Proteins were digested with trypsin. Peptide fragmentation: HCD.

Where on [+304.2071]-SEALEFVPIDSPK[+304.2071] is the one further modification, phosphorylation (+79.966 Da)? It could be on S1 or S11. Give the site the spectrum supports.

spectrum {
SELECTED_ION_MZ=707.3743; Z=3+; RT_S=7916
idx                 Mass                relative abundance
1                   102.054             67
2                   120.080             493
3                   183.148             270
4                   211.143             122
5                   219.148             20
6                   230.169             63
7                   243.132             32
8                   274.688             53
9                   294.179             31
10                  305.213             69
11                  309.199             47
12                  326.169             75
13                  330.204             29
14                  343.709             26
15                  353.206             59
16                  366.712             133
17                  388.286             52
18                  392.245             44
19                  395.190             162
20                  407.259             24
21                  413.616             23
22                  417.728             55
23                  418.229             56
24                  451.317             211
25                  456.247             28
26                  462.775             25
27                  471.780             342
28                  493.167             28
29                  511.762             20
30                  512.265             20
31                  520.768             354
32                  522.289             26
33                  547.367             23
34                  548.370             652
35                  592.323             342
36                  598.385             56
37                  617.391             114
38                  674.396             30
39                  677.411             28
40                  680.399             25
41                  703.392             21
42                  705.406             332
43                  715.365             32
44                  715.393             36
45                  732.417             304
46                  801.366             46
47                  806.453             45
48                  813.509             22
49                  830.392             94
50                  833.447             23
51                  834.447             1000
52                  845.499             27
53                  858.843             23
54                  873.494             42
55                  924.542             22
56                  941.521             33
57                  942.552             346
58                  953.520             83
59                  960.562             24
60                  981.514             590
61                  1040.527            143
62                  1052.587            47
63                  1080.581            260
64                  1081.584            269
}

Site assignment: S11 ([+304.2071]-SEALEFVPIDS[+79.9663]PK[+304.2071]). Modification at S11 explains y(6)++ at 520.768, b(5) at 834.447 and b(6) at 981.514; modification at S1 does not.

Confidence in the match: almost certain
Ion assignments:
imm(E): 102.05
imm(F): 120.08
internal PI-CO: 183.15
internal PI: 211.14
internal LE: 243.13
y(2)++: 274.69
intact tag: 305.21
y(3)-H3PO4++: 309.20
internal PID: 326.17
y(4)-H3PO4++: 366.71
b(1): 392.25
y(1): 451.32
y(6)-H3PO4++: 471.78
internal PIDS[+79.9663]: 493.17
y(6)-H2O++: 511.76
y(6)-H2O++ isotope: 512.27
y(6)++: 520.77
y(2): 548.37
b(3): 592.32
y(3)-H3PO4: 617.39
a(4): 677.41
b(4): 705.41
y(3): 715.37
y(4)-H3PO4: 732.42
a(5): 806.45
y(4): 830.39
b(5): 834.45
y(5)-H3PO4: 845.50
y(6)-H3PO4: 942.55
a(6): 953.52
b(6): 981.51
y(6): 1040.53
a(7): 1052.59
b(7): 1080.58
b(7) isotope: 1081.58